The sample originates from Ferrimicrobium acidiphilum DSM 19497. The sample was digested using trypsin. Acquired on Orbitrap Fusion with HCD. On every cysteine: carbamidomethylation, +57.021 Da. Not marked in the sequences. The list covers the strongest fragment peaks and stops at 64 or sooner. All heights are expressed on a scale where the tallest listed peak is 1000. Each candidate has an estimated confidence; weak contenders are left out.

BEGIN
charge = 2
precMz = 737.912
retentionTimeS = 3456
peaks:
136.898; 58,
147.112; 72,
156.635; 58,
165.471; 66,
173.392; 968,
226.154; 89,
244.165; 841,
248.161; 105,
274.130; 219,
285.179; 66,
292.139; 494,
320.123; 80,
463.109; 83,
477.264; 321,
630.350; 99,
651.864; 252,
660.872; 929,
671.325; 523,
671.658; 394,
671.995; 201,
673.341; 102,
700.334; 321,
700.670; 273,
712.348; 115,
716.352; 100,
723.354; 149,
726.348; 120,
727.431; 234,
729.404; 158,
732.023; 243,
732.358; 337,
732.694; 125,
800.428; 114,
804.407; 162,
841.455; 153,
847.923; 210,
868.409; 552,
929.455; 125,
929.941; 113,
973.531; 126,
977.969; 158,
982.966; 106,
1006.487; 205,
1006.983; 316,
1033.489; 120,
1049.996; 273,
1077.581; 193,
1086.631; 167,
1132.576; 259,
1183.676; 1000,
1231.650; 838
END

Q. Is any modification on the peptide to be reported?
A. No, nothing to report.

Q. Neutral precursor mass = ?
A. The m/z less the proton mass (1.00728), all multiplied by 2, is 1473.809 Da.

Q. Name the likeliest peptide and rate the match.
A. GPHPIQGIGAGFVPK
Match confidence: very high, 99%
Alternative assignments: -

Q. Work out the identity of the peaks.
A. y1 = 147.112, y2-18 = 226.154, y2 = 244.165, b3-18 = 274.130, b3 = 292.139, y13(2+) = 660.872, p-17(2+) = 729.404, b8 = 800.428, y10 = 973.531, y11 = 1086.631, b12 = 1132.576, y12 = 1183.676, b13 = 1231.650

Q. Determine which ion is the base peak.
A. m/z 1183.676: y12, the last 12 residues (PIQGIGAGFVPK), charge 1+.